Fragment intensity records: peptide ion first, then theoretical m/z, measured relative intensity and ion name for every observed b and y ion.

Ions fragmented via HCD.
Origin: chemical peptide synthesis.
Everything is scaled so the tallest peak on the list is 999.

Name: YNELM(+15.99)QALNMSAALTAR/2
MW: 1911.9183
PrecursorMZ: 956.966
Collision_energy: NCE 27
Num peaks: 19
175.119 130 y1
246.156 87 y2
278.114 261 b2
347.204 217 y3
407.156 391 b3
460.288 174 y4
602.362 87 y6
667.276 87 b5
689.394 348 y7
697.350 87 y13^2+
820.435 348 y8
866.371 130 b7
934.477 999 y9
979.455 87 b8
1047.562 999 y10
1118.599 652 y11
1246.657 652 y12
1393.693 478 y13
1506.777 87 y14

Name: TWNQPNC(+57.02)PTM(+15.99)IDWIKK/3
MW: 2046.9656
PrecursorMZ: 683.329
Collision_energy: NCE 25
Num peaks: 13
147.113 30 y1
275.208 30 y2
288.134 373 b2
402.177 45 b3
530.236 89 b4
574.313 45 y9^2+
654.328 30 y10^2+
711.349 15 y11^2+
759.876 999 y12^2+
823.905 89 y13^2+
880.927 835 y14^2+
1147.618 75 y9
1518.744 60 y12

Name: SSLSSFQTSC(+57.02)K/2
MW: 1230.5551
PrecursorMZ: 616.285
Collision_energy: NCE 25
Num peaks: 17
147.113 30 y1
175.071 90 b2
288.155 90 b3
307.143 40 y2
375.187 90 b4
394.175 80 y3
462.219 20 b5
472.711 30 y8^2+
495.223 120 y4
529.253 140 y9^2+
572.769 30 y10^2+
623.282 110 y5
737.346 10 b7
770.350 180 y6
857.382 380 y7
944.414 999 y8
1057.498 100 y9

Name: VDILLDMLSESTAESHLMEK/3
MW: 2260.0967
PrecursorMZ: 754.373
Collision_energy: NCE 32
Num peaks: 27
147.113 110 y1
215.103 579 b2
276.155 100 y2
328.187 999 b3
407.196 230 y3
441.271 250 b4
520.280 170 y4
554.355 50 b5
566.769 40 y10^2+
657.339 200 y5
674.806 240 y12^2+
731.348 220 y13^2+
744.371 350 y6
796.868 160 y14^2+
854.382 270 y15^2+
873.413 310 y7
910.924 390 y16^2+
944.451 410 y8
967.466 190 y17^2+
1024.008 40 y18^2+
1045.498 320 y9
1132.530 649 y10
1261.573 310 y11
1348.605 889 y12
1461.689 200 y13
1592.729 60 y14
1707.756 60 y15

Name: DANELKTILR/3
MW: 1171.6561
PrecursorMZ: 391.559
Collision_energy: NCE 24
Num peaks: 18
175.119 70 y1
187.071 160 b2
201.147 10 y3^2+
251.671 10 y4^2+
288.203 500 y2
301.114 10 b3
315.719 70 y5^2+
372.261 90 y6^2+
401.287 140 y3
430.157 30 b4
436.782 90 y7^2+
493.803 999 y8^2+
502.335 430 y4
529.322 300 y9^2+
543.241 10 b5
630.430 140 y5
743.514 130 y6
772.384 10 b7

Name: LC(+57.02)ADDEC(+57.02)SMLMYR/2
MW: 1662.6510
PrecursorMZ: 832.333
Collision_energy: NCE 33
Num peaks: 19
175.119 290 y1
274.122 589 b2
338.182 280 y2
345.159 90 b3
460.186 50 b4
469.223 370 y3
575.213 20 b5
582.307 270 y4
704.256 10 b6
713.347 180 y5
775.791 20 y12^2+
800.379 350 y6
960.410 559 y7
1082.359 10 b9
1089.453 410 y8
1204.479 410 y9
1319.506 569 y10
1390.544 999 y11
1550.574 80 y12

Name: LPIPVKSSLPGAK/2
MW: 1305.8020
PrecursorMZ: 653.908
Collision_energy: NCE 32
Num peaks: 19
147.113 70 y1
211.144 579 b2
218.150 30 y2
275.171 20 y3
324.228 140 b3
372.224 280 y4
394.237 60 y8^2+
485.308 30 y5
492.298 599 y10^2+
548.840 100 y11^2+
572.340 40 y6
597.366 140 y12^2+
659.372 170 y7
787.467 190 y8
886.536 70 y9
935.592 50 b9
983.588 999 y10
1096.672 110 y11
1193.725 10 y12

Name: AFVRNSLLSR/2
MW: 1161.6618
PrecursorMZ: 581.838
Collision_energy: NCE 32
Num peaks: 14
175.119 999 y1
219.113 719 b2
262.151 210 y2
375.235 80 y3
472.785 90 y8^2+
474.282 100 b4
488.319 80 y4
575.351 130 y5
588.325 70 b5
675.357 80 b6
689.394 669 y6
788.441 599 b7
901.525 539 b8
988.557 380 b9

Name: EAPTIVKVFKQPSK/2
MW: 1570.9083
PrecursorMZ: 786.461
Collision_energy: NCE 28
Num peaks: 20
147.113 20 y1
201.087 30 b2
331.198 460 y3
399.187 40 b4
459.256 70 y4
512.271 80 b5
587.351 100 y5
611.340 90 b6
686.422 999 y12^2+
713.409 40 b13^2+
721.940 180 y13^2+
734.420 110 y6
833.488 160 y7
838.503 70 b8
961.583 190 y8
985.572 50 b9
1060.651 250 y9
1113.667 60 b10
1173.735 50 y10
1241.725 140 b11

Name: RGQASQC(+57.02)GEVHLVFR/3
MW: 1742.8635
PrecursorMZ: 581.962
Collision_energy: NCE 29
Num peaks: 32
175.119 534 y1
250.632 34 b5^2+
314.662 69 b6^2+
322.187 155 y2
336.203 827 y5^2+
342.188 69 b3
385.737 413 y6^2+
394.677 69 b7^2+
413.226 155 b4
421.256 482 y3
423.188 52 b8^2+
450.259 34 y7^2+
478.769 103 y8^2+
487.709 190 b9^2+
500.258 207 b5
534.340 844 y4
537.243 34 b10^2+
558.785 155 y9^2+
605.773 534 b11^2+
628.316 482 b6
662.315 241 b12^2+
666.330 69 y11^2+
671.399 999 y5
711.849 138 b13^2+
770.467 258 y6
788.347 121 b7
845.368 172 b8
899.510 86 y7
956.531 224 y8
974.411 500 b9
1073.479 310 b10
1116.562 103 y9